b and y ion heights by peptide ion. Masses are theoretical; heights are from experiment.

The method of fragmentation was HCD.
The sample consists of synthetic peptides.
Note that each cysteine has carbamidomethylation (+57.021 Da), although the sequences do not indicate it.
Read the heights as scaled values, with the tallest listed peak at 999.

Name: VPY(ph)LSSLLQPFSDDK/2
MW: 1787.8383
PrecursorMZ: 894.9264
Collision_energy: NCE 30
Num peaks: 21
147.113 80 y1
197.128 40 b2
262.140 120 y2
377.167 40 y3
440.158 160 b3
464.199 200 y4
553.242 110 b4
611.267 30 y5
640.274 100 b5
708.320 999 y6
836.378 200 y7
840.390 90 b7
845.392 849 y14++
949.463 180 y8
953.474 130 b8
1062.547 70 y9
1081.533 170 b9
1149.579 140 y10
1236.611 240 y11
1349.695 110 y12
1592.724 80 y13

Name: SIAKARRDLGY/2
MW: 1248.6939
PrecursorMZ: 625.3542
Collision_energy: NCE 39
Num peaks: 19
182.081 260 y1
201.123 779 b2
239.103 150 y2
272.160 60 b3
352.187 20 y3
392.251 110 b7++
425.730 20 y7++
449.764 999 b8++
471.293 60 b5
489.778 60 y8++
506.307 50 b9++
525.296 130 y9++
534.817 110 b10++
581.838 30 y10++
623.315 120 y5
627.394 60 b6
850.453 40 y7
978.548 20 y8
1049.585 40 y9

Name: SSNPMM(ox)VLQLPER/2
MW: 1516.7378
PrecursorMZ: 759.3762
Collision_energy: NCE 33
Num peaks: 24
175.071 60 b2
175.119 260 y1
289.114 90 b3
304.162 50 y2
386.167 80 b4
401.214 999 y3
501.276 40 y8++
514.298 509 y4
517.208 50 b5
566.796 70 y9++
615.323 919 y10++
642.357 559 y5
664.243 70 b6
672.344 70 y11++
755.441 819 y6
763.311 70 b7
854.509 609 y7
876.395 30 b8
1001.545 569 y8
1004.454 20 b9
1117.538 20 b10
1132.585 160 y9
1229.638 320 y10
1343.681 20 y11

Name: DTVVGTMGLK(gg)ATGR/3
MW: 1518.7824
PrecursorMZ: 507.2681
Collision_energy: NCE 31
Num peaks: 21
175.119 160 y1
217.082 450 b2
232.140 180 y2
316.150 230 b3
323.685 170 y5++
333.188 310 y3
380.227 130 y6++
404.225 579 y4
408.738 160 y7++
474.258 370 y8++
524.782 190 y9++
553.293 579 y10++
594.308 150 b11++
602.827 559 y11++
646.363 699 y5
652.361 140 y12++
759.447 220 y6
816.469 999 y7
947.509 360 y8
1048.557 80 y9
1105.578 240 y10